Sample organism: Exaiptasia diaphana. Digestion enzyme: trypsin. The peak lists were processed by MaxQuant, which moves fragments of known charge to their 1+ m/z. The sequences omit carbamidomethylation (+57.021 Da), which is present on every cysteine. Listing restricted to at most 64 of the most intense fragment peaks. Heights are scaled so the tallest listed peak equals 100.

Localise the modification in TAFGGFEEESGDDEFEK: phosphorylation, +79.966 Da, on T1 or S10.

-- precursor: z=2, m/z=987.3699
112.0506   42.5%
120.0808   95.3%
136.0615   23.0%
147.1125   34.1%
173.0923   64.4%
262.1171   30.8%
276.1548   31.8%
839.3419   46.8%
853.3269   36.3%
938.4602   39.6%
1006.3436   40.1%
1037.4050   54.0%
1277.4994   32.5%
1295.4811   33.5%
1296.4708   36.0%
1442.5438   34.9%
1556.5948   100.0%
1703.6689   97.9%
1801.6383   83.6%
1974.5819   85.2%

The site that agrees with b2+ at 173.0923, y8+ at 1006.3436 and y15+ at 1801.6383 is S10 and not T1. The answer is S10, corresponding to TAFGGFEEES(ph)GDDEFEK.

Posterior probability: 99%
Fragment assignments:
120.0808  imm(F)
147.1125  y1+
173.0923  b2+
262.1171  int(FGG)
276.1548  y2+
839.3419  b8+
1006.3436  y8+
1037.4050  b10-H3PO4+
1295.4811  y11-H3PO4+
1442.5438  y12-H3PO4+
1556.5948  y14-H3PO4+
1703.6689  y15-H3PO4+
1801.6383  y15+